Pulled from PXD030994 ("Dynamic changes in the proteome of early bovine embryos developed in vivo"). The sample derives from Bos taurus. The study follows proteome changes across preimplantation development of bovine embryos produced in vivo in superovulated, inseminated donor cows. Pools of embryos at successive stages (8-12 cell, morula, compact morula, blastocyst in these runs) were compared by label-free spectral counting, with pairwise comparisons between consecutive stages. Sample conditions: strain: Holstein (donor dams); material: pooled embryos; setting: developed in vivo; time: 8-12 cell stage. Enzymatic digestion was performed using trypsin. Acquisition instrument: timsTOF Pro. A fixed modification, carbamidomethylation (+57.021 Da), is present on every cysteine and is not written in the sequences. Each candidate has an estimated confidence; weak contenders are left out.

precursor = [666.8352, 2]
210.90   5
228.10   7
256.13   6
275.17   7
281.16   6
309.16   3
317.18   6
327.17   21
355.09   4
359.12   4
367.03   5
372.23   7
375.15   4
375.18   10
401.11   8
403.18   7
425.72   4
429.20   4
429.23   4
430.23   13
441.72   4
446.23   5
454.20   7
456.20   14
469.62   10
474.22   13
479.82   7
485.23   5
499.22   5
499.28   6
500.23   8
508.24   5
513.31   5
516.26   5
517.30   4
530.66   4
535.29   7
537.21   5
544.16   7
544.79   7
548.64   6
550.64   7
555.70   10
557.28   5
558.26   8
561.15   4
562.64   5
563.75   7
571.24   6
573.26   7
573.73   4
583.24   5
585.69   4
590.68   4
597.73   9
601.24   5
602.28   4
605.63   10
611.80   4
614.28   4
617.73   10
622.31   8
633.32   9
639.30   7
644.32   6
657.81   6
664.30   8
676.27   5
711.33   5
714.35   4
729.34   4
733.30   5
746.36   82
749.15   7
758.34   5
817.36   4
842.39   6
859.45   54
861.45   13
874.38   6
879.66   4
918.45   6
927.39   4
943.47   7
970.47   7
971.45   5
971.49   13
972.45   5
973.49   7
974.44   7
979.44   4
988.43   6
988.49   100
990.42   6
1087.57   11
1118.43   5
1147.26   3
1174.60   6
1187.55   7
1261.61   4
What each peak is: y2+ at 275.17; y4+ at 517.30; y6+ at 746.36; y7+ at 859.45; y7++ at 430.23; y8+ at 988.49; y9+ at 1087.57; y10+ at 1174.60; y11+ at 1261.61; b5+ at 474.22; y4-H2O+ at 499.28; y6-NH3+ at 729.34; y8-H2O+ at 970.47; y8-NH3+ at 971.45; y9-H2O++ at 535.29; y11-H2O++ at 622.31; b3-H2O+ at 228.10; b4-H2O+ at 327.17; b5-H2O+ at 456.20; internal SVEI at 429.23; y8-NH3+ 13C at 972.45
Best candidate: ASSVEINDELQK
ID confidence: 0.99
Modifications: none
Molecular formula: C55H93N15O23
Calculated monoisotopic mass: 1331.6569 Da
Precursor mass error: -0.8 ppm
Matched intensity: 45%
Bond coverage: 8 of 11
Precursor neutral mass: 1331.656 Da
Stretches of unproven order: N7-D8, E9-L10, Q11-K12